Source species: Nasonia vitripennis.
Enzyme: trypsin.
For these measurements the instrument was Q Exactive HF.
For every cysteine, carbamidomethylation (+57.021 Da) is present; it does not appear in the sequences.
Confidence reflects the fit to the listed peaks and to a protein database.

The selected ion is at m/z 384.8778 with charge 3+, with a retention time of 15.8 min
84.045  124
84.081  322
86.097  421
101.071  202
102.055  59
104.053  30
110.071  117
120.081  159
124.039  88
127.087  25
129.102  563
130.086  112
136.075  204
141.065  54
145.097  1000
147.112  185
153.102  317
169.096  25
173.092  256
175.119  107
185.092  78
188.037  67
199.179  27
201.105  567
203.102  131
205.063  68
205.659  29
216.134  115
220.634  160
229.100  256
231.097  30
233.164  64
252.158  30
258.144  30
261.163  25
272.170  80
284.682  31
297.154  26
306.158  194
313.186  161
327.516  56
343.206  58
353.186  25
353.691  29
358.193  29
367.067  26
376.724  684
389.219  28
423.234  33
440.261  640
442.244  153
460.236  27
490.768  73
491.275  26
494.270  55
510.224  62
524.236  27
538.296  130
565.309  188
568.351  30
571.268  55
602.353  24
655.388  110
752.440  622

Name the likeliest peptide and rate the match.
  TAPMPSKPAPR: confident

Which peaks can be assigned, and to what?
mz,ion
175.12,y1+
272.17,y2+
343.21,y3+
440.26,y4+
220.63,y4++
568.35,y5+
284.68,y5++
655.39,y6+
752.44,y7+
376.72,y7++
442.24,y8++
490.77,y9++
327.52,y9+++
173.09,b2+
423.23,y4-NH3+
145.10,a2+
169.10,int AP
185.09,int PS
201.11,int PM-CO
216.13,int SK
229.10,int PM
313.19,int PSK
84.08,Imm-K-NH3
104.05,Imm-M